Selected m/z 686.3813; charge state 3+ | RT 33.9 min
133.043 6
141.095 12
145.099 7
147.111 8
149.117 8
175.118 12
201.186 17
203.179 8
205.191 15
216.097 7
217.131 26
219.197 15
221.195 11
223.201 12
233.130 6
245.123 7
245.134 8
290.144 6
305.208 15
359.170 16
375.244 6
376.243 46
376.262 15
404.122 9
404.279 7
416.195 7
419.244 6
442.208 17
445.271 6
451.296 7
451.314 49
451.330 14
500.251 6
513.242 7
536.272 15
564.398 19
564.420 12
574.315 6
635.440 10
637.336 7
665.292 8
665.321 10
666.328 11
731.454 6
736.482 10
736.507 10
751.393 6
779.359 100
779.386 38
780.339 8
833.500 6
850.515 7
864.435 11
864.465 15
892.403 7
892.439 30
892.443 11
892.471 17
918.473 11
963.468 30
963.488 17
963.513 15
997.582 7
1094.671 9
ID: (itraq8)-AC(cam)ENLAPFNTALK(itraq8) (almost certain)
Mods: an iTRAQ 8-plex tag on the N-terminus, carbamidomethylation on C2 and an iTRAQ 8-plex tag on K13 | Formula: C77[13C]14H149N23[15N]2O26S | Share of listed intensity explained: 42% | Backbone bonds with an ion: 12 of 12 | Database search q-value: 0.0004 | From protein: Aminoacyl tRNA synthase complex-interacting multifunctional protein 2 (AIMP2, A0ABI7WM67) | Residues: 305-317 | Precursor neutral mass: 2056.122 Da | Stretches of unproven order: none
Assignments: {"451.314": "y1", "564.398": "y2", "635.440": "y3", "736.482": "y4", "850.515": "y5", "997.582": "y6", "1094.671": "y7", "376.243": "b1", "536.272": "b2", "665.321": "b3", "779.359": "b4", "892.443": "b5", "963.488": "b6", "833.500": "y5-NH3", "637.336": "a3", "359.170": "PFN internal", "404.122": "C(cam)EN internal", "133.043": "imm. C(cam)", "305.208": "tag ion"}

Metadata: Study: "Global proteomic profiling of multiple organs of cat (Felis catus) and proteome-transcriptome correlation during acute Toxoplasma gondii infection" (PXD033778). The biological material was derived from Felis catus. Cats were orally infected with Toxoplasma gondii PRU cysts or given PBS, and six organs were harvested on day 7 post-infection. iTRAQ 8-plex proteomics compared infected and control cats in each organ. Sample conditions: time: 7 days post-infection. Protein cleavage by trypsin. Note that the instrument was TripleTOF 5600.